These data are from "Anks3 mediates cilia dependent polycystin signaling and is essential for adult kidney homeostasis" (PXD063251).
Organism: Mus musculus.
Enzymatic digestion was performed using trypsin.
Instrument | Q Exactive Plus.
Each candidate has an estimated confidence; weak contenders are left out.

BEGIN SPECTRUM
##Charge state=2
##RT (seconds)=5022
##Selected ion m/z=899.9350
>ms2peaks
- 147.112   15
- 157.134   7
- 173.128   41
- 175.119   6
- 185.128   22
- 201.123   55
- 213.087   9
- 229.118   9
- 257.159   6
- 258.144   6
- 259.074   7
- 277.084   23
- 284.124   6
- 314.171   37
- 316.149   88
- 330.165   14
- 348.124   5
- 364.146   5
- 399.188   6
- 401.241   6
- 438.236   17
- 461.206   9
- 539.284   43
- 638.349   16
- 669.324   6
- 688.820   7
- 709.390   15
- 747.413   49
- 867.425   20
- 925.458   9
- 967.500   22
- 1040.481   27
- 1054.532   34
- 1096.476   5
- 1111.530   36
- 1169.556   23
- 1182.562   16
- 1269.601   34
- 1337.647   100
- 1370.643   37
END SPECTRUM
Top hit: SIDITSAADSEAVTYQK
Estimated confidence: firm
PTMs: none
Elemental formula: C76H123N19O31
Mass error: -4.3 ppm
Intensity explained: 54%
Bond coverage: 13 of 16
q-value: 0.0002
Neutral mass: 1797.855 Da
Specificity: one end was not made by the enzyme
Order taken from the database: S1-I2, S10-E11, Y15-Q16
Fragment ions: 316.149 [b3], 201.123 [b2], 539.284 [y4], 173.128 [a2], 1370.643 [y13], 1111.530 [y10], 1269.601 [y12], 1040.481 [y9], 438.236 [y3], 638.349 [y5], 1182.562 [y11], 709.390 [y6], 147.112 [y1], 330.165 [internal-DIT], 229.118 [internal-ID], 925.458 [y8], 258.144 [y2-NH3], 257.159 [y2-H2O]